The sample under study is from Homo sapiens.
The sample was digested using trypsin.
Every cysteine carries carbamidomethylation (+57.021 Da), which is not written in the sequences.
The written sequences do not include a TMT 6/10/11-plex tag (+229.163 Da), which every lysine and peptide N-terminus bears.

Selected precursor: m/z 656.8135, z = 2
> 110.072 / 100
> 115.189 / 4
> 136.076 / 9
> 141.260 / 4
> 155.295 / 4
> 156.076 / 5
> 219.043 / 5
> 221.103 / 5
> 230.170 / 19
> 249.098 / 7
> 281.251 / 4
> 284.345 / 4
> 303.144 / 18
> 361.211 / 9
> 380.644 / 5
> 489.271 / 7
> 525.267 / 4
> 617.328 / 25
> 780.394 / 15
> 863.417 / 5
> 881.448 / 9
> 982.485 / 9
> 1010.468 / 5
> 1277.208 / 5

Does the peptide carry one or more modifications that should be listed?
Modifications to report: none.

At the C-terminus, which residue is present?
F = phenylalanine.

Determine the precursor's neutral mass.
Computed: 1311.612 Da. Method: (m/z − 1.00728) × 2.

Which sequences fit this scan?
MQQYTEHF
Confidence: 99%

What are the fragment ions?
303.14: y2; 361.21: b1; 489.27: b2; 617.33: b3; 780.39: b4; 881.45: b5; 1010.47: b6; 863.42: b5-H2O; 982.49: a6; 110.07: H immonium; 136.08: Y immonium; 230.17: intact tag

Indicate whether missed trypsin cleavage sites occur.
It has none.